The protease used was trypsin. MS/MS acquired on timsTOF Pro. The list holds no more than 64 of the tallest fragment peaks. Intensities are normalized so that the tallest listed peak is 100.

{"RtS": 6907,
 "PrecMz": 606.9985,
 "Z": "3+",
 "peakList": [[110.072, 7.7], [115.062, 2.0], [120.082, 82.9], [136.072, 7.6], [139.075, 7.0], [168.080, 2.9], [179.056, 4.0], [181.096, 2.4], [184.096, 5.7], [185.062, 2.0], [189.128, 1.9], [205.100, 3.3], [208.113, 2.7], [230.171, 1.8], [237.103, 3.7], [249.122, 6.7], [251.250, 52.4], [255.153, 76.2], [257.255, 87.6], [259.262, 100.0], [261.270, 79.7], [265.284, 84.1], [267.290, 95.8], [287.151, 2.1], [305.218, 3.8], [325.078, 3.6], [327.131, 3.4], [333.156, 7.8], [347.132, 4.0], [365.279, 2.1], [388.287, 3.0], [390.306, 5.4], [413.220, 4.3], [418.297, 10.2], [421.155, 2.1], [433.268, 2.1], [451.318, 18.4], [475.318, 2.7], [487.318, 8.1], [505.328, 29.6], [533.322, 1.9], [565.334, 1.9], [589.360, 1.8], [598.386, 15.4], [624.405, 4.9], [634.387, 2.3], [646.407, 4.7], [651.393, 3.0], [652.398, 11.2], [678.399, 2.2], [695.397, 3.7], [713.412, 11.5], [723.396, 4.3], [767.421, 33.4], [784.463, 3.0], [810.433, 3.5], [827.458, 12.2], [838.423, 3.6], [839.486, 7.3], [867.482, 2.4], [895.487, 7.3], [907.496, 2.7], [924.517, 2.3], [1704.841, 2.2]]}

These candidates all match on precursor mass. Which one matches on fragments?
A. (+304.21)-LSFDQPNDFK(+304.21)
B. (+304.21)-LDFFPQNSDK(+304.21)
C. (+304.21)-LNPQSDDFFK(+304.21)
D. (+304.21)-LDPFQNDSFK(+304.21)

Answer: A

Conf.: high
Fragment matches:
Imm-F	120.082
PND internal	327.131
a1	390.306
b1	418.297
y1	451.318
b2-H2O	487.318
b2	505.328
y2	598.386
a3	624.405
b3-H2O	634.387
b3	652.398
y3-H2O	695.397
y3	713.412
b4	767.421
y4-NH3	810.433
y4	827.458
a5	867.482
b5	895.487
y5	924.517